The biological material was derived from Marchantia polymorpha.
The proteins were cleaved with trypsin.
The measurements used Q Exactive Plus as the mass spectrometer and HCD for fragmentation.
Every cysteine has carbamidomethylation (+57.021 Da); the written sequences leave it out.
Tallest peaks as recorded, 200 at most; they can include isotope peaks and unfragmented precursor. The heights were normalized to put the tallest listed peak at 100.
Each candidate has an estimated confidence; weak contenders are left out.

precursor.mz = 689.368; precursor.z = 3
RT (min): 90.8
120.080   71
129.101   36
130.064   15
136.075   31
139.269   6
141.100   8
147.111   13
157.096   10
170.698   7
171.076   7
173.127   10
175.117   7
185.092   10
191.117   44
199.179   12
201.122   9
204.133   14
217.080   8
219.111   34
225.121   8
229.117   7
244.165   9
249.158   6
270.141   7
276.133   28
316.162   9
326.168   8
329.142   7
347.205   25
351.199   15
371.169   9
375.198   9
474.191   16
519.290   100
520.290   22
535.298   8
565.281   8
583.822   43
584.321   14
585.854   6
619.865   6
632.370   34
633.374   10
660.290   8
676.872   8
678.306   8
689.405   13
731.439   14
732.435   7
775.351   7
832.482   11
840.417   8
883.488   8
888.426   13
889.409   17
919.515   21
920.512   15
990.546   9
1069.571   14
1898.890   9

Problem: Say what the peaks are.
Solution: 519.290 [y5] | 120.080 [immonium F] | 191.117 [a2] | 129.101 [y1-H2O] | 219.111 [b2] | 632.370 [y6] | 276.133 [b3] | 347.205 [a4] | 520.290 [y5+i] | 919.515 [y9] | 351.199 [y3] | 920.512 [y9+i] | 731.439 [y7] | 204.133 [y2] | 147.111 [y1] | 888.426 [b9] | 832.482 [y8] | 173.127 [internal LS-CO] | 633.374 [y6+i] | 185.092 [internal SP] | 157.096 [internal GV] | 375.198 [b4] | 990.546 [y10] | 316.162 [internal PAF] | 201.122 [internal LS] | 660.290 [b7-H2O] | 678.306 [b7] | 217.080 [internal SE] | 775.351 [b8] | 732.435 [y7+i]

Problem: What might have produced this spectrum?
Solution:
1) AFGVSESPLSTASTVIPAFGK - 0.99

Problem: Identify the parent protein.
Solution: TCHQD class glutathione S-transferase (AXG93_4101s1090, A0A176VCP1), residues 352 to 372; number of other genes with the same peptide: 1.

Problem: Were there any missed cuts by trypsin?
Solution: No.

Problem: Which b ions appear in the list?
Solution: b2, b3, b4, b7, b8 and b9.